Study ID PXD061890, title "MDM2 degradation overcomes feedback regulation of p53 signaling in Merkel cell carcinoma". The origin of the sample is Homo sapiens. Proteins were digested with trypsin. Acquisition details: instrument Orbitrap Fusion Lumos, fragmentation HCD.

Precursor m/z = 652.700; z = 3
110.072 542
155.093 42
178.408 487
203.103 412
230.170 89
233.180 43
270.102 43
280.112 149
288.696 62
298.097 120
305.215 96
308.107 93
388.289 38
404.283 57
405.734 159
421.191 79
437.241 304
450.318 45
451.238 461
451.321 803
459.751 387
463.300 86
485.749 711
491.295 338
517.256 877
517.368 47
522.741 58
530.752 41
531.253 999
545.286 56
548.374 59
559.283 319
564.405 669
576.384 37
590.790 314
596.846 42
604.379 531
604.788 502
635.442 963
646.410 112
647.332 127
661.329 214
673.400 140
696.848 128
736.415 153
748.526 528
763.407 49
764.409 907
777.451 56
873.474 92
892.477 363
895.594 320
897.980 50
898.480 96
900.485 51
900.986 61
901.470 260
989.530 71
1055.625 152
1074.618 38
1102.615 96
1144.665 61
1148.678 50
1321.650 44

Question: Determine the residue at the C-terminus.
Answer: Lysine, i.e. K.

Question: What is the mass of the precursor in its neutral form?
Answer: The expression (m/z − 1.00728) × 3 evaluates to 1955.078 Da.

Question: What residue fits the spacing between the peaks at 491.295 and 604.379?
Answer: The separation is 113.084, consistent with leucine or isoleucine (L/I) at residue mass 113.084.

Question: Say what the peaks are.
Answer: imm(H) = 110.072; int(C[Carbamidomethyl]H-CO) = 270.102; int(C[Carbamidomethyl]F-CO) = 280.112; int(C[Carbamidomethyl]H) = 298.097; cleaved tag = 305.215; int(C[Carbamidomethyl]F) = 308.107; int(C[Carbamidomethyl]FL) = 421.191; b4++ = 451.238; y1+ = 451.321; a1+ = 463.300; b1+ = 491.295; b5++ = 531.253; y2+ = 564.405; a2+ = 576.384; y7++ = 596.846; b2+ = 604.379; b6++ = 604.788; y3+ = 635.442; b7++ = 661.329; b8++ = 696.848; a3+ = 736.415; y4+ = 748.526; b3+ = 764.409; a4+ = 873.474; y5+ = 895.594; b4+ = 901.470; y6+ = 1055.625; b7+ = 1321.650

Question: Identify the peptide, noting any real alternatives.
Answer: [TMTpro]-WIC[Carbamidomethyl]HC[Carbamidomethyl]FLALK[TMTpro] [confident, 99%]